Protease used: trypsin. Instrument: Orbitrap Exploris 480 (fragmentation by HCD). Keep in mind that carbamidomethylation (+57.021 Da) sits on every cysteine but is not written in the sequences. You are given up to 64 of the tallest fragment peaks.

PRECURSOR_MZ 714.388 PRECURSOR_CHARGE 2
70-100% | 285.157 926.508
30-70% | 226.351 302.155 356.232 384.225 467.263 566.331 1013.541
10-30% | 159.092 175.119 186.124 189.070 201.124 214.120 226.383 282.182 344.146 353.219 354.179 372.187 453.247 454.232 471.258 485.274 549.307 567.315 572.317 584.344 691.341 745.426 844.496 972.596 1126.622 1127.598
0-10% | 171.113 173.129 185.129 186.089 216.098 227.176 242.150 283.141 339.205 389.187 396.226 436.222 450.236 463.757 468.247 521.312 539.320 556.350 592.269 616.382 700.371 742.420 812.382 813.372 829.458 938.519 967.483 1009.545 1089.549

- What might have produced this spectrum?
  MGLLSPSGIGGVSPR [99%]

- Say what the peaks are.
  285.157	GIGG internal
926.508	y10+
1013.541	y11+
302.155	b3+
214.120	GGV internal
189.070	b2+
175.119	y1+
1126.622	y12+
572.317	y6+
463.757	y10++
829.458	y9+
742.420	y8+

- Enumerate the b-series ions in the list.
  b2 and b3.

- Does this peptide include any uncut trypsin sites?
  None present.